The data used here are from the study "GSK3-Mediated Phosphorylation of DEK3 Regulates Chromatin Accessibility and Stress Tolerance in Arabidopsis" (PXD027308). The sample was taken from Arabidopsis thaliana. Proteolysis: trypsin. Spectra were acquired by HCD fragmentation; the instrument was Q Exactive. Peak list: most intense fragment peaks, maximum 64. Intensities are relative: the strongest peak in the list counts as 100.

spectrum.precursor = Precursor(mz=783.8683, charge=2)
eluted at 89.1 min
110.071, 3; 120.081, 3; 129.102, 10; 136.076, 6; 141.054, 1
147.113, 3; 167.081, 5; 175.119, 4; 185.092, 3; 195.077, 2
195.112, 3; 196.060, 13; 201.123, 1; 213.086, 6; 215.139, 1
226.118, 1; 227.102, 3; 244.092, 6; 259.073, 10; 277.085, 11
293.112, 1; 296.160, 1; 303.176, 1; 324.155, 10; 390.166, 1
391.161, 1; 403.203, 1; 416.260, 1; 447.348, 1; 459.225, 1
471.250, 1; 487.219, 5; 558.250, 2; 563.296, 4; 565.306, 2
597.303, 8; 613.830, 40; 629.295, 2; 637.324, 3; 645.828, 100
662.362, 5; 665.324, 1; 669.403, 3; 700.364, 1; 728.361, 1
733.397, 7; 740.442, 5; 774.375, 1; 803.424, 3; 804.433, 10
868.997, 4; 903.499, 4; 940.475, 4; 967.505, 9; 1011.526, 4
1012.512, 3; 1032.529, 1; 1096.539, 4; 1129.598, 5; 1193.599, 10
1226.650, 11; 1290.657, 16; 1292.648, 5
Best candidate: EM(+15.99)PPEYAAVM(+15.99)IQR (confidence 0.99)
Modified residues: oxidation on M2 and oxidation on M10 | Precursor mass error: +0.2 ppm | Explained intensity: 78% | Backbone bonds with an ion: 11 of 12 | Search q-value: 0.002 | Precursor neutral mass: 1565.722 Da | Stretches of unproven order: E1-M2
Peak identities:
645.828	y11^2+
613.830	y11-64^2+
1290.657	y11
277.085	b2
1226.650	y11-64
259.073	b2-18
804.433	y7
324.155	int. PPE
1193.599	y10
967.505	y8
597.303	y10^2+
733.397	y6
136.076	imm Y
213.086	b2-64
487.219	int. PPEY
740.442	y7-64
1129.598	y10-64
662.362	y5
1096.539	y9
175.119	y1
903.499	y8-64
563.296	y4
669.403	y6-64
227.102	int. PE
195.112	int. PP
637.324	y11-17^2+
629.295	int. PPEYAA
565.306	y10-64^2+
293.112	int. EY
416.260	y3
303.176	y2
390.166	int. PEY